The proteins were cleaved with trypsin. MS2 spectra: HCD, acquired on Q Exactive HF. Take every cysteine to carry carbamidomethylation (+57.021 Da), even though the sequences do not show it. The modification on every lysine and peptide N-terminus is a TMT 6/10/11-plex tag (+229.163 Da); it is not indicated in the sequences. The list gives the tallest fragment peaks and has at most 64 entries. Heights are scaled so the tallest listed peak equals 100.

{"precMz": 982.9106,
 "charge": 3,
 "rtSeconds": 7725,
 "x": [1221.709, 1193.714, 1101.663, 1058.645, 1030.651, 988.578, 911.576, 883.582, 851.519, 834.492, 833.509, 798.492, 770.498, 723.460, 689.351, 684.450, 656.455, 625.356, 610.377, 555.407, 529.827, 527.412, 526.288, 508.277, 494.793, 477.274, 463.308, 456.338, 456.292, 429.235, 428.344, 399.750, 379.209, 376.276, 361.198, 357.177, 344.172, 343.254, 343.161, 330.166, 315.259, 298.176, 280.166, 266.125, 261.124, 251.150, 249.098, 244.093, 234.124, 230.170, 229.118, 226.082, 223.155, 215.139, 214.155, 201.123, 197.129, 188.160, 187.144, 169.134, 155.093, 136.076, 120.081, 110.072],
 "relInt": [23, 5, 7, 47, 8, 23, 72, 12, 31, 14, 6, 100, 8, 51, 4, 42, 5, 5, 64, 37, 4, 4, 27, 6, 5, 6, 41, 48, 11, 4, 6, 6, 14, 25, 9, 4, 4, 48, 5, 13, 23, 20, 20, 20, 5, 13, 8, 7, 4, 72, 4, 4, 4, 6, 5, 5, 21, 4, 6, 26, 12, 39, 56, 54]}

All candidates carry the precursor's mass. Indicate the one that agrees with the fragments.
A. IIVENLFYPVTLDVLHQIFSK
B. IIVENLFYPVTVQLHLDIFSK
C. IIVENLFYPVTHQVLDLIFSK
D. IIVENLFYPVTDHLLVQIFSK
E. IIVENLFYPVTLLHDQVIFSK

A, i.e. IIVENLFYPVTLDVLHQIFSK. A count of matched b and y ions gives 16 for A, 12 for B, 12 for C, 13 for D and 12 for E.

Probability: 0.99
Identified fragments: 110.072 immonium H, 120.081 immonium F, 136.076 immonium Y, 169.134 int PV-CO, 187.144 int TL-CO, 197.129 int PV, 201.123 int VT, 215.139 int TL, 223.155 y2-H2O++, 226.082 int EN-H2O, 229.118 int VE, 230.170 whole tag, 244.093 int EN, 251.150 int LH, 261.124 int YP, 266.125 int HQ, 280.166 int PVT-H2O, 298.176 int PVT, 315.259 a1, 330.166 int TLD, 343.161 int VEN, 343.254 b1, 357.177 int ENL, 376.276 y1, 379.209 int LHQ, 428.344 a2, 429.235 int VTLD, 456.338 b2, 463.308 y2, 494.793 y6++, 526.288 int PVTLD, 527.412 a3, 555.407 b3, 610.377 y3, 625.356 int PVTLDV, 656.455 a4, 684.450 b4, 723.460 y4, 770.498 a5, 798.492 b5, 833.509 y5-H2O, 834.492 y5-NH3, 851.519 y5, 883.582 a6, 911.576 b6, 988.578 y6, 1030.651 a7, 1058.645 b7, 1101.663 y7, 1193.714 a8, 1221.709 b8